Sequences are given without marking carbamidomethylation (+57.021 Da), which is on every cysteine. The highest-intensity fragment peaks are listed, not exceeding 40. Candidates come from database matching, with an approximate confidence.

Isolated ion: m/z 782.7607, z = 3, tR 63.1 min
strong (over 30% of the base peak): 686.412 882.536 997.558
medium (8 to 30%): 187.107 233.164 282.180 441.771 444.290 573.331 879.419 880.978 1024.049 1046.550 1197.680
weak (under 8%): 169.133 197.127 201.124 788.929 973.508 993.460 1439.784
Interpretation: VSLTANPSHLETVDPVLEGIVR
P(correct): 0.99
Mods: none; Theoretical neutral mass: 2345.2591 Da; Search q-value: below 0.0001; Protein: Alpha-ketoglutarate decarboxylase (kgd, A0A9R0P5B5); Protein positions: 619-640; Organism: Amycolatopsis mediterranei
Assigned peaks: internal-PV-CO at 169.13, b2+ at 187.11, internal-PV at 197.13, internal-SL at 201.12, b3-H2O+ at 282.18, y8++ at 441.77, y4+ at 444.29, y5+ at 573.33, y6+ at 686.41, y14++ at 788.93, y16++ at 880.98, y8+ at 882.54, y18++ at 973.51, y9+ at 997.56, y19++ at 1024.05, y11+ at 1197.68, y13+ at 1439.78

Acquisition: The sample comes from Amycolatopsis mediterranei S699. The sample: material: cells. The protease used was trypsin. The experiment used Q Exactive as its mass spectrometer.